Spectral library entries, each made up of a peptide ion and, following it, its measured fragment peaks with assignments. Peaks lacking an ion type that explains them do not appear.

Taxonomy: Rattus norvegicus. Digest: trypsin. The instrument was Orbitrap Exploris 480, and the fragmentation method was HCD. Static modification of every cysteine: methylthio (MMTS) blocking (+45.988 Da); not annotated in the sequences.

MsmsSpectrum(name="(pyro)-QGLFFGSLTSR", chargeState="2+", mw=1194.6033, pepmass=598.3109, mz=[120.081,169.061,175.119,187.145,201.123,215.138,254.150,262.151,267.148,282.145,295.144,346.172,363.199,401.219,429.213,476.283,548.288,563.315,576.284,602.327,620.336,633.303,749.393,767.404,914.468], RelativeIntensity=[100,1,4,2,1,1,3,3,6,4,1,1,7,14,14,6,1,9,2,5,74,1,2,40,3], ann=["imm(F)","b2+","y1+","internal-LT-CO","internal-SL","internal-LT","a3+","y2+","internal-FF-CO","b3+","internal-FF","y3-NH3+","y3+","a4+","b4+","y4+","a5+","y5+","b5+","y6-H2O+","y6+","b6+","y7-H2O+","y7+","y8+"])
Probability: 99%

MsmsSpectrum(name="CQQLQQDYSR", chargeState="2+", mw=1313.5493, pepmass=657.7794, mz=[122.009,175.119,214.155,242.150,250.067,257.123,261.036,262.151,278.063,370.208,389.094,406.121,425.214,510.248,519.200,540.241,574.278,651.274,668.299,778.349,779.334,796.358,909.442,1019.490,1020.477,1037.501,1148.536], RelativeIntensity=[35,22,6,9,5,6,21,18,70,5,13,44,29,16,9,31,8,9,64,10,21,100,91,8,31,84,6], ann=["a1+","y1+","internal-QL-CO","internal-QL","a2+","internal-QQ","b2-NH3+","y2+","b2+","internal-QQL","b3-NH3+","b3+","y3+","y8-H2O++","b4+","y4+","y9-H2O++","y5-NH3+","y5+","y6-H2O+","y6-NH3+","y6+","y7+","y8-H2O+","y8-NH3+","y8+","y9-NH3+"])
Probability: 90%

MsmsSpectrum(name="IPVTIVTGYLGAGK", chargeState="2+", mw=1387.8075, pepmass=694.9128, mz=[129.102,136.076,147.113,183.149,211.144,242.150,280.166,298.177,310.213,332.193,393.253,411.260,428.250,445.279,629.367,638.372,665.363,766.409,847.468,865.477,978.563,1061.597,1079.612,1178.679,1275.734], RelativeIntensity=[27,51,30,29,44,20,14,34,49,21,21,42,27,15,20,46,33,61,93,75,44,32,100,41,18], ann=["y1-H2O+","imm(Y)","y1+","a2+","b2+","internal-LGA","internal-PVT-H2O","internal-PVT","b3+","y4+","b4-H2O+","b4+","y5-NH3+","y5+","y13-H2O++","y13++","y7+","y8+","y9-H2O+","y9+","y10+","y11-H2O+","y11+","y12+","y13+"])
Probability: 99%

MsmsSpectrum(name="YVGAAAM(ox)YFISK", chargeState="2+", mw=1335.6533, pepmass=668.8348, mz=[120.081,129.102,130.086,136.076,147.113,173.129,201.123,228.135,234.146,235.144,263.139,320.161,347.230,494.299,657.367,804.395,811.437,875.434,882.474,946.464,1010.530,1017.517,1074.530], RelativeIntensity=[19,16,7,93,17,9,8,5,13,100,22,16,7,8,7,7,6,15,6,15,33,5,65], ann=["imm(F)","y1-H2O+","y1-NH3+","imm(Y)","y1+","internal-IS-CO","internal-IS","internal-VGA","y2+","a2+","b2+","b3+","y3+","y4+","y5+","y6+","y7-CH4SO+","y7+","y8-CH4SO+","y8+","y10-CH4SO+","y9+","y10+"])
Probability: 99%